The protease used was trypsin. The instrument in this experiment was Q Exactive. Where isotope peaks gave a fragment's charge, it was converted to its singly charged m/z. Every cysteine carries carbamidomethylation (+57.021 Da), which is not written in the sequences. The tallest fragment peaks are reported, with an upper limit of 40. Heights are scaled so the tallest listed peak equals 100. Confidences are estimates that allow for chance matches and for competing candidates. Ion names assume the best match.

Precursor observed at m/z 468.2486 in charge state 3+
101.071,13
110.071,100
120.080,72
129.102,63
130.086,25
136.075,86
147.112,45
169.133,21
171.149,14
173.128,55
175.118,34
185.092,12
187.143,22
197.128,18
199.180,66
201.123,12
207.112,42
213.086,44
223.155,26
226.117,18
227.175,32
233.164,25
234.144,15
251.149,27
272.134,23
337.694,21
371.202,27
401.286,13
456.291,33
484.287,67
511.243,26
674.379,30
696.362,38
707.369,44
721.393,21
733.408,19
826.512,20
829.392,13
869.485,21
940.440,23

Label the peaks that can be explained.
y1 +K = 147.112; y2 +S = 234.144; y4 +YN = 511.243; y6 +PV = 707.369; b2 +RD = 272.134; b3 +V = 371.202; b4 +L = 484.287; b6 +PD = 696.362; y1-H2O = 129.102; y1-NH3 = 130.086; a4 = 456.291; imm Y = 136.075

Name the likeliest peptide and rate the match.
1. RDVLPDPVYNSK	very high

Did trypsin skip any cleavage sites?
1 (after R1).

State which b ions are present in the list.
b2, b3, b4 and b6.

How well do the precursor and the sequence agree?
Calculation gives m/z 468.2490, hence an error of -0.9 ppm.